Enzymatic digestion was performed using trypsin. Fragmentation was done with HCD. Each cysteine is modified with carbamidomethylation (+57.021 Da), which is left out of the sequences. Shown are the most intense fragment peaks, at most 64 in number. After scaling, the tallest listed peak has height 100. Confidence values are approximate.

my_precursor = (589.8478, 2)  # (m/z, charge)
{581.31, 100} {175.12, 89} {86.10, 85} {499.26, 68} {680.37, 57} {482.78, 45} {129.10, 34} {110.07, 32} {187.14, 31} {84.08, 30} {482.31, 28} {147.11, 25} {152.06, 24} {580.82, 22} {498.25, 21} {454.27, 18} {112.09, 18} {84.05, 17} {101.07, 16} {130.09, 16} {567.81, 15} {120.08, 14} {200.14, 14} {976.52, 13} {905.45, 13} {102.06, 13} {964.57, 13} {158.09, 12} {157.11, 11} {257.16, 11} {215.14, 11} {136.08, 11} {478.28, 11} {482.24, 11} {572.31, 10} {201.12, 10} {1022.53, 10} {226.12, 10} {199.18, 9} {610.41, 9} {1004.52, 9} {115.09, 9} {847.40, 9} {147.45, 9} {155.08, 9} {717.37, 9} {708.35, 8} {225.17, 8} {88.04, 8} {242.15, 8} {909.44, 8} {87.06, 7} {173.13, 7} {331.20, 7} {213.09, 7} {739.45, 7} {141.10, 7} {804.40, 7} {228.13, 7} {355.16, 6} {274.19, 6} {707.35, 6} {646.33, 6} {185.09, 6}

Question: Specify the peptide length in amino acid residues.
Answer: 11 residues long.

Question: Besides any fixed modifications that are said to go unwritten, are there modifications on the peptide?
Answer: No, there is none to report.

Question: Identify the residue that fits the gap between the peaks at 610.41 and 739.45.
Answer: A difference of 129.04 is observed; it matches glutamate (E), residue mass 129.04.

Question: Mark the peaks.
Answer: 175.12 (y1 +R), 482.31 (y4 +PPL), 610.41 (y5 +K), 739.45 (y6 +E), 454.27 (y8^2+ +PA), 964.57 (y9 +G), 482.78 (y9^2+), 215.14 (b2 +TL), 157.11 (y1-H2O), 158.09 (y1-NH3), 187.14 (a2), 226.12 (int GPA), 355.16 (int GPAE), 84.05 (E-H2O immonium), 84.08 (K-NH3 immonium), 86.10 (L/I immonium), 102.06 (E immonium), 112.09 (R-NH3 immonium)

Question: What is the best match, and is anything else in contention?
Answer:
* TLGPAEKPPLR: 99%
Another precursor seems to contribute: RLNDFASTVR (2+), giving 274.19 (y2), 499.26 (b4), 646.33 (b5), 680.37 (y6), 717.37 (b6), 905.45 (b8), 1004.52 (b9), 1022.53 (y9)